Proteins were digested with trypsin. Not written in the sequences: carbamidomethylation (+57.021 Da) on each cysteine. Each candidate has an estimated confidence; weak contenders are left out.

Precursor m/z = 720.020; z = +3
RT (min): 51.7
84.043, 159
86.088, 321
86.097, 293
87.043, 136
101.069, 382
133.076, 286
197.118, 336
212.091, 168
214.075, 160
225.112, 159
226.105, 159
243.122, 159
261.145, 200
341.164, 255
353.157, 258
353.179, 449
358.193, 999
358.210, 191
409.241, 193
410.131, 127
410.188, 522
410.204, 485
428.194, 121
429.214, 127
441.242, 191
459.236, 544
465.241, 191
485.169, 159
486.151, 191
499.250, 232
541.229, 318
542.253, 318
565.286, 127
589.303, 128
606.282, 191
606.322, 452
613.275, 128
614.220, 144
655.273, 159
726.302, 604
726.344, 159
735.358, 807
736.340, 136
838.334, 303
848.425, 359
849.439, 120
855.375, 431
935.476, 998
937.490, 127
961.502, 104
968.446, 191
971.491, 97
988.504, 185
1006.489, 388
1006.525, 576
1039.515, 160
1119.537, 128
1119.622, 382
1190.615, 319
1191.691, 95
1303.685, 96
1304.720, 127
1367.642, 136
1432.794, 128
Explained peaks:
358.210 → y3 +PNK
606.322 → y5 +FT
735.358 → y6 +E
935.476 → y8 +SL
1006.525 → y9 +A
1119.622 → y10 +I
1432.794 → y13 +ELA
353.179 → b3 +(-17.03)-QIQ
410.204 → b4 +G
855.375 → b8
968.446 → b9 +L
441.242 → y4-18
589.303 → y5-17
459.236 → y8-18(2+)
988.504 → y9-18
838.334 → b8-17
84.043 → a1
86.097 → imm(L/I)
Candidate sequences: {"(-17.03)-QIQGMNAELAIASLEFTPNK": "99%"}
Elemental formula: C95H152N24O31S
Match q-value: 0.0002
Protein match: Large ribosomal subunit protein uL22 (rplV, P56047)
Residues: 22-41
Observed mass: 2157.038 Da
Order not shown by the fragments: Q1-Q3, M5-A7, S13-L14, F16-T17, P18-K20